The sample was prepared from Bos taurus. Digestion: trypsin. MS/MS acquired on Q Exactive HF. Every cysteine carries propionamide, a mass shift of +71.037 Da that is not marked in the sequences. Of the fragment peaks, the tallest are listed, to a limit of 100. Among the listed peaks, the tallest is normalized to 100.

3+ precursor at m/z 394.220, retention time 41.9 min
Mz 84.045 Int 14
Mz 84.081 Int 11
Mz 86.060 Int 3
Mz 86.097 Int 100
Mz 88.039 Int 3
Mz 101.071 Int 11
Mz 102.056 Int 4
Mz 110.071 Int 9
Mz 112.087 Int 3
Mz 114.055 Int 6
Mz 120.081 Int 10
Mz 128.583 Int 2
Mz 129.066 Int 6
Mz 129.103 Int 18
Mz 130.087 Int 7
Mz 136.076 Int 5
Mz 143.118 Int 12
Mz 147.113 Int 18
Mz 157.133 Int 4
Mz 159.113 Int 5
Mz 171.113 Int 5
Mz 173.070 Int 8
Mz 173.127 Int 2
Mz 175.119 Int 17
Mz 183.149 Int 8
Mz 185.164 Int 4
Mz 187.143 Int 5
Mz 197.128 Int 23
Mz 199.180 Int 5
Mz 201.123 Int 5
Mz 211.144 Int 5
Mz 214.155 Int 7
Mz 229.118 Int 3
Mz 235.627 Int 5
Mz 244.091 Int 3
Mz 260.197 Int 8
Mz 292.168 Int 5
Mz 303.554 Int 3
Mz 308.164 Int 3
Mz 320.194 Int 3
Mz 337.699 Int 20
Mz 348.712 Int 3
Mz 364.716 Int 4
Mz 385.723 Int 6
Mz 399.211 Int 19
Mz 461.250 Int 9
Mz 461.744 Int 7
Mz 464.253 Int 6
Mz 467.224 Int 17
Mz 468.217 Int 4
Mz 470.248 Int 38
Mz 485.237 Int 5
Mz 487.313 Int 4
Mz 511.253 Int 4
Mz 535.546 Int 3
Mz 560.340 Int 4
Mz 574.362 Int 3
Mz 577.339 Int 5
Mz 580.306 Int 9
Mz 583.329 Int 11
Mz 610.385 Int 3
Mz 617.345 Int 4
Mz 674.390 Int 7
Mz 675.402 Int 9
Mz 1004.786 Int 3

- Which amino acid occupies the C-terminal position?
  It is arginine (R).

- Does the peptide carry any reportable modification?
  No, none to report.

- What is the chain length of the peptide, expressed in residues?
  10 residues long.

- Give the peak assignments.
  immonium Q-NH3 at 84.05; immonium L/I at 86.10; immonium D at 88.04; a1 at 101.07; immonium H at 110.07; immonium R-NH3 at 112.09; y1 at 175.12; DL-CO internal at 201.12; a2 at 214.16; DL internal at 229.12; y4^2 at 235.63; QD internal at 244.09; y5^2 at 292.17; y6^2 at 348.71; y3 at 399.21; y8-H2O^2 at 461.25; y8-NH3^2 at 461.74; b4-H2O at 467.22; y4 at 470.25; b4 at 485.24; b5-H2O at 580.31; y5 at 583.33

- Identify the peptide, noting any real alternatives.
  QIQDLLASHR, 99%

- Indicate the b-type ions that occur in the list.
  b4.